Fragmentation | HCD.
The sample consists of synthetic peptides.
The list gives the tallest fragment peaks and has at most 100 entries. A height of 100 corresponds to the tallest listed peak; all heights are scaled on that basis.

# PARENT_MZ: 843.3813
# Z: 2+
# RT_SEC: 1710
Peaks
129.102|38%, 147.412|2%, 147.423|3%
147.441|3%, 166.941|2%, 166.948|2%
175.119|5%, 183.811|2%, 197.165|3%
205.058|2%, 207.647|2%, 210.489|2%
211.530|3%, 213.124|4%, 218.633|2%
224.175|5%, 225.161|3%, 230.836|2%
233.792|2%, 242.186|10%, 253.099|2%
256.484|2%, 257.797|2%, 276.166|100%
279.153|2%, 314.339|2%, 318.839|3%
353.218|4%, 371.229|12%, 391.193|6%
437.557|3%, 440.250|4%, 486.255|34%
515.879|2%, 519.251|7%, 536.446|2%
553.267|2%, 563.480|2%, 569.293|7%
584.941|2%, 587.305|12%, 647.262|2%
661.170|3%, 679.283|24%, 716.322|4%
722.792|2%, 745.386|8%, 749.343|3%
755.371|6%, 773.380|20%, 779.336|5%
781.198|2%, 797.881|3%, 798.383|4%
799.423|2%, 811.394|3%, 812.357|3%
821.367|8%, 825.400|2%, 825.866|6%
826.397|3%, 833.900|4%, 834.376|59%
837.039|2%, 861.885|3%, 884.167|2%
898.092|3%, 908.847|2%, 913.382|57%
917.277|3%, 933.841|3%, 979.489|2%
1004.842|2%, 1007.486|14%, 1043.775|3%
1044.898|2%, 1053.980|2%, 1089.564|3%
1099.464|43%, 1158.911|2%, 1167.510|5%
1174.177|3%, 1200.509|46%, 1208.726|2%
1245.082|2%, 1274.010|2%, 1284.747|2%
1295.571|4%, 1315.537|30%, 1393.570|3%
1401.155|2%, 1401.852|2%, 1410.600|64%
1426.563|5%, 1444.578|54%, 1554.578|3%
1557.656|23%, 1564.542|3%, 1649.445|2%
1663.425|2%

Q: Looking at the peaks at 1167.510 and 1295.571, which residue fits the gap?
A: The interval measures 128.061 and matches glutamine (Q), residue mass 128.059.

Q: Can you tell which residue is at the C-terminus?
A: R = arginine.

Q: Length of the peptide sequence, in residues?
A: The peptide is 13 residues long.

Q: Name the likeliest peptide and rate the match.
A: KLEDTWAYC[Carbamidomethyl]QDTR
Estimated probability: 99%
Other contenders: n/a

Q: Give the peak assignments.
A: y1 175.119, b2-H2O 224.175, b2-NH3 225.161, b2 242.186, y2 276.166, b3-H2O 353.218, b3 371.229, y3 391.193, b4 486.255, y4 519.251, b5-H2O 569.293, b5 587.305, y5 679.283, y11++ 722.792, a6 745.386, b6-H2O 755.371, b6 773.380, y12++ 779.336, p-H2O++ 834.376, y7 913.382, a8 979.489, b8 1007.486, y8 1099.464, b9 1167.510, y9 1200.509, b10 1295.571, y10 1315.537, b11-NH3 1393.570, b11 1410.600, y11-H2O 1426.563, y11 1444.578, y12 1557.656

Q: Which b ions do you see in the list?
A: b2, b3, b4, b5, b6, b8, b9, b10 and b11.